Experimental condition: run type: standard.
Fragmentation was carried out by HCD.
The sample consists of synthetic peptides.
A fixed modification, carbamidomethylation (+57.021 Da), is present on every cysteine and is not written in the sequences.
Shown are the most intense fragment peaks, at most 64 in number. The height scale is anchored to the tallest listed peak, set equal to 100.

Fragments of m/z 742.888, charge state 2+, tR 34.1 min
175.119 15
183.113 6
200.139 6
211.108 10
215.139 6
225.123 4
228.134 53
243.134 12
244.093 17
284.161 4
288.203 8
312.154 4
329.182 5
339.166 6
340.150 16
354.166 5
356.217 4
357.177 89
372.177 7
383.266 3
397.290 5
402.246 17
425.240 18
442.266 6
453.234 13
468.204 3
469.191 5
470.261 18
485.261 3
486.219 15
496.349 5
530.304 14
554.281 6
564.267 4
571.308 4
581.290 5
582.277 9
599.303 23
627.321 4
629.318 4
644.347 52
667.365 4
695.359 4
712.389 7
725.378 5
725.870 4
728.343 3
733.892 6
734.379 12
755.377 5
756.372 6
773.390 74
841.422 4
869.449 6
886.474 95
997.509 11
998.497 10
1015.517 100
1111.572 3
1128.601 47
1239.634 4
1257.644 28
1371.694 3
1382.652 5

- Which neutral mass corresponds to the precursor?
  Take the m/z, subtract 1.00728, multiply what remains by 2, and you get 1483.761 Da.

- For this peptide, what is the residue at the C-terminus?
  R, arginine.

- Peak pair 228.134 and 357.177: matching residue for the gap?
  The match is glutamate (E): gap 129.043, residue mass 129.043.

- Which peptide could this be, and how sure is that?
  LNELELENQNLR
Assignment confidence: 99%
Competing matches: nothing close

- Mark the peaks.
  1015.517 → y8
886.474 → y7
357.177 → b3
773.390 → y6
228.134 → b2
644.347 → y5
1128.601 → y9
1257.644 → y10
599.303 → b5
470.261 → b4
402.246 → y3
244.093 → int NE
340.150 → b3-NH3
486.219 → int NELE
175.119 → y1
530.304 → y4
453.234 → b4-NH3
734.379 → p-NH3(2+)
243.134 → int EL
997.509 → y8-H2O
998.497 → y8-NH3
211.108 → b2-NH3
582.277 → b5-NH3
288.203 → y2
372.177 → int ELE
712.389 → b6
339.166 → b3-H2O
442.266 → a4
215.139 → int EL-CO
869.449 → y7-NH3
200.139 → a2
329.182 → a3
755.377 → y6-H2O
581.290 → b5-H2O
354.166 → int ELE-H2O
571.308 → a5
356.217 → int LEL
225.123 → int EL-H2O
1239.634 → y10-H2O
695.359 → b6-NH3
627.321 → y5-NH3
1371.694 → y11
1111.572 → y9-NH3
485.261 → int ELEL

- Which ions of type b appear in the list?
  b2, b3, b4, b5 and b6.

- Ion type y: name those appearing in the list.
  y1, y2, y3, y4, y5, y6, y7, y8, y9, y10 and y11.

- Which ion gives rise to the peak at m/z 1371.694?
  What appears at m/z 1371.694 is y11, namely the last 11 residues (NELELENQNLR), charge 1+.